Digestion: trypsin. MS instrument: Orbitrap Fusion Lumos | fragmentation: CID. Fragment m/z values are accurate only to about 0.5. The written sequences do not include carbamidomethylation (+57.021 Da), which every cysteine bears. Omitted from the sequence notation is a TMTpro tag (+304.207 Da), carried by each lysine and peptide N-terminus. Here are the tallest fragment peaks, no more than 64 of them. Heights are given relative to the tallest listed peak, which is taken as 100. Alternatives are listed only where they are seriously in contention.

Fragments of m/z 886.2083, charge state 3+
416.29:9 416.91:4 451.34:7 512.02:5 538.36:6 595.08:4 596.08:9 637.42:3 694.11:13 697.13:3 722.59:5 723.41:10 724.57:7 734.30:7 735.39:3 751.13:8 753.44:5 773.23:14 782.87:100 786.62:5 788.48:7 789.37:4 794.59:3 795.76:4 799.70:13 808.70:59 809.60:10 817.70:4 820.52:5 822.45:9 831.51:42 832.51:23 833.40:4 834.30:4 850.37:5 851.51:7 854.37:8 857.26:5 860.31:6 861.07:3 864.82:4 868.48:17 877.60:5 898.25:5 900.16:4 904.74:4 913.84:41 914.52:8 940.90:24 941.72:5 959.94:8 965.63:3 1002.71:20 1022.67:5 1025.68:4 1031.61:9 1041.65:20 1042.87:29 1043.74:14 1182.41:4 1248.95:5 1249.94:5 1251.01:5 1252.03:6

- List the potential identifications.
  PSTKPAPVGTAPLPPWK (0.99)

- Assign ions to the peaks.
  451.34 is y1, 637.42 is y2, 831.51 is y4, 416.29 is y4^2, 1041.65 is y6, 1022.67 is b4, 596.08 is b6^2, 694.11 is b8^2, 722.59 is b9^2, 773.23 is b10^2, 808.70 is b11^2, 857.26 is b12^2, 913.84 is b13^2, 799.70 is b11-18^2, 832.51 is y4 M+1

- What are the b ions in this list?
  b4, b6, b8, b9, b10, b11, b12 and b13.

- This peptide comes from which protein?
  Zyxin (Zyx, D4A7U1), residues 289 to 305.

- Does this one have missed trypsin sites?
  No site was missed.

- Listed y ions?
  y1, y2, y4 and y6.